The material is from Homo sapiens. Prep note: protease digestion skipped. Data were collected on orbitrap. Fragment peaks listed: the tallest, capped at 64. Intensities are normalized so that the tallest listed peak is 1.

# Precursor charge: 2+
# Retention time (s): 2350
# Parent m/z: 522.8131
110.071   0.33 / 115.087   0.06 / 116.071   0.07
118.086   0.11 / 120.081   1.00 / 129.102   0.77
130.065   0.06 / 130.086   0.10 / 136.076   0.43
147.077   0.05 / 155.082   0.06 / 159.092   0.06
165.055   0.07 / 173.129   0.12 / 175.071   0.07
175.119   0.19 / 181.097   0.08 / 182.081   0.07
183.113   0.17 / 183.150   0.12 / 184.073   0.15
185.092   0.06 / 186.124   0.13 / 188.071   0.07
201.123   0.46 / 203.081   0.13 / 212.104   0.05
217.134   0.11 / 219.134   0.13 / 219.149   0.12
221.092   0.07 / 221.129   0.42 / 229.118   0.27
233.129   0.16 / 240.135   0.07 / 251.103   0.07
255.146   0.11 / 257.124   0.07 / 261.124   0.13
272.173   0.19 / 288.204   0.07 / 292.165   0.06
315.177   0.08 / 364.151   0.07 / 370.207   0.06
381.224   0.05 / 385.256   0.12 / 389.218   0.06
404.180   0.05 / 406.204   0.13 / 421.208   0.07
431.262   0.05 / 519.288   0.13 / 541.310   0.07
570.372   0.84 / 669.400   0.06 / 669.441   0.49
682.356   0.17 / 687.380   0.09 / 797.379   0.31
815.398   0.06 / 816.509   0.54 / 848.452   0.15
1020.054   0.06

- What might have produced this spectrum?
  1. EVFVGKIPR - 99%

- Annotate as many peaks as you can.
  120.081 = F immonium; 175.119 = y(1); 201.123 = a(2); 229.118 = b(2); 255.146 = y(2)-NH3; 272.173 = y(2); 385.256 = y(3); 570.372 = y(5); 669.441 = y(6); 816.509 = y(7)

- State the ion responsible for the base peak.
  At m/z 120.081 the ion is F immonium, which denotes the immonium ion of phenylalanine.

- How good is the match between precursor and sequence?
  Error -1.1 ppm vs. calculated m/z 522.8137.

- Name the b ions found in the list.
  b2.